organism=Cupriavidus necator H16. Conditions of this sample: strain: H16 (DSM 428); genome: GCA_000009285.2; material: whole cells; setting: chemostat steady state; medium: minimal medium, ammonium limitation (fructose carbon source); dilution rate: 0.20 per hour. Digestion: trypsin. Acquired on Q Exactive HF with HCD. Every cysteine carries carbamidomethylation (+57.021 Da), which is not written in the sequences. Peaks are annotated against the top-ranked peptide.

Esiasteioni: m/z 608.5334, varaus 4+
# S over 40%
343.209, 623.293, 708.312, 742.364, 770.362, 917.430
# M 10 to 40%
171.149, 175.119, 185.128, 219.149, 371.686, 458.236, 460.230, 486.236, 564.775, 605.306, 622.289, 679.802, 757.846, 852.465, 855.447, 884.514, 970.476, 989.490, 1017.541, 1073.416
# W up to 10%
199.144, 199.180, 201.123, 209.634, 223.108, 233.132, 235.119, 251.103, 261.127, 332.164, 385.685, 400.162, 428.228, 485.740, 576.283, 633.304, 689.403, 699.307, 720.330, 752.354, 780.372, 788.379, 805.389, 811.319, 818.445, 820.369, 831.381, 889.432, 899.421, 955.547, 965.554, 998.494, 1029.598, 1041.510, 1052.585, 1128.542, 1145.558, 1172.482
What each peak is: 175.119 -> y1 +R; 343.209 -> y3 +PA; 458.236 -> y4 +D; 605.306 -> y5 +F; 742.364 -> y6 +H; 371.686 -> y6++; 855.447 -> y7 +L; 428.228 -> y7++; 970.476 -> y8 +D; 485.740 -> y8++; 1041.510 -> y9 +A; 1128.542 -> y10 +S; 564.775 -> y10++; 622.289 -> y11++ +D; 679.802 -> y12++ +D; 708.312 -> y13++ +G; 757.846 -> y14++ +V; 831.381 -> y15++ +F; 235.119 -> b2 +HP; 460.230 -> b4 +PQ; 623.293 -> b5 +Y; 770.362 -> b6 +F; 385.685 -> b6++; 917.430 -> b7 +F; 699.307 -> y13-H2O++; 752.354 -> b6-H2O; 899.421 -> b7-H2O; 998.494 -> b8-H2O; 889.432 -> a7; 400.162 -> int HFD; 486.236 -> int PPQY; 633.304 -> int PPQYF; 780.372 -> int PPQYFF
Plausible peptides: {"HPPQYFFVGDDSADLHFDPAR": "99%"}
PTMs: none
Elemental formula: C112H151N29O33
Monoisotopic mass: 2430.1029 Da
Cleavages seen: 17 of 20
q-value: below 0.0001
Protein's organism: Cupriavidus necator
Residues whose order the peaks leave open: H1-P2, P3-Q4, P19-A20